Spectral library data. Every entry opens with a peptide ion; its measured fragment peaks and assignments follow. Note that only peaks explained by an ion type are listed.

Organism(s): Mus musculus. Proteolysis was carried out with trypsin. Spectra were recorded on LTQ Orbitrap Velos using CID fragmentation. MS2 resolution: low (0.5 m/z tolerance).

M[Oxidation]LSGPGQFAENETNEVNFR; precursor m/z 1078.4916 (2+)
436.37,465 [y3]
535.40,328 [y4]
664.39,383 [y5]
778.51,789 [y6]
816.55,332 [b8-H2O]
861.59,226 [y7-H2O]
879.52,896 [y7]
887.58,281 [b9-H2O]
905.36,920 [b9 or y16^2]
948.81,757 [y17^2]
1008.41,496 [y8]
1069.53,879 [precursor-H2O^2]
1122.68,724 [y9]
1123.81,227 [y9 M+1]
1251.88,225 [y10]
1277.87,501 [b12]
1322.86,706 [y11]
1323.81,333 [y11 M+1]
1361.65,276 [b13-NH3]
1469.78,1000 [y12]
1470.91,507 [y12 M+1]
1475.67,281 [b14-NH3]
1597.94,220 [y13]
1604.83,359 [b15-NH3]
1720.76,328 [b16]
1751.87,413 [y15]
1752.89,249 [y15 M+1]
Estimated confidence: confident

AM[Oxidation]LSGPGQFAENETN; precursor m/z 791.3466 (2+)
477.34,217 [y4]
660.42,357 [y6-NH3]
677.47,580 [y6]
758.31,1000 [b8]
782.46,889 [precursor-H2O^2]
824.45,552 [y7]
905.57,690 [b9]
906.67,288 [b9 M+1]
952.63,490 [y8]
976.50,346 [b10]
1105.59,879 [b11]
1163.50,353 [y11]
1250.66,556 [y12]
Estimated confidence: probable
Runners-up: AMLSGP[Oxidation]GQFAENETN - unlikely

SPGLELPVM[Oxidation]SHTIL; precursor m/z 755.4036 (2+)
484.38,166 [b5]
579.43,215 [b6-H2O]
633.33,440 [b12^2]
690.18,334 [b13^2]
746.89,480 [precursor-H2O^2]
913.65,1000 [y8]
1026.61,128 [y9]
1027.53,137 [b10]
1164.60,148 [b11]
Estimated confidence: probable